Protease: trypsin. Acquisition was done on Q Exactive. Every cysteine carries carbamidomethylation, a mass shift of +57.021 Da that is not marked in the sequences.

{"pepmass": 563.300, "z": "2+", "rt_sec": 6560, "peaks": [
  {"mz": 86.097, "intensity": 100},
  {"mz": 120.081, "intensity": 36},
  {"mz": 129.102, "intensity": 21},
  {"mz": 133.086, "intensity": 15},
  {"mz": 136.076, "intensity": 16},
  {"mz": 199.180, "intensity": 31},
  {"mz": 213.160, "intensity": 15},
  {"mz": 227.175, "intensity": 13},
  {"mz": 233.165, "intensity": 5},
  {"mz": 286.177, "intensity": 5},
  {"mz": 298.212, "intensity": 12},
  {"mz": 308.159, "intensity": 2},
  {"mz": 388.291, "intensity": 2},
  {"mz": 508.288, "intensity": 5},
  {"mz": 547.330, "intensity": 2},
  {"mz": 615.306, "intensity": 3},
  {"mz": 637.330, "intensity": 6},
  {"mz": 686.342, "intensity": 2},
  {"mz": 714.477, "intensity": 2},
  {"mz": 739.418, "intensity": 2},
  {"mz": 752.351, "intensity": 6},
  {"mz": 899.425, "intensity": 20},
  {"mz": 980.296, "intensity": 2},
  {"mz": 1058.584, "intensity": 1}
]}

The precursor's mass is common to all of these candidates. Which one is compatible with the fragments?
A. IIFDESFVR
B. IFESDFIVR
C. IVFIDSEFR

Answer: A
Matched b and y ions stand at 5 for A, 0 for B and 1 for C.

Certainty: 99%
Assignments: 86.097 [imm L/I], 120.081 [imm F], 199.180 [a2], 227.175 [b2], 508.288 [y4], 637.330 [y5], 752.351 [y6], 899.425 [y7]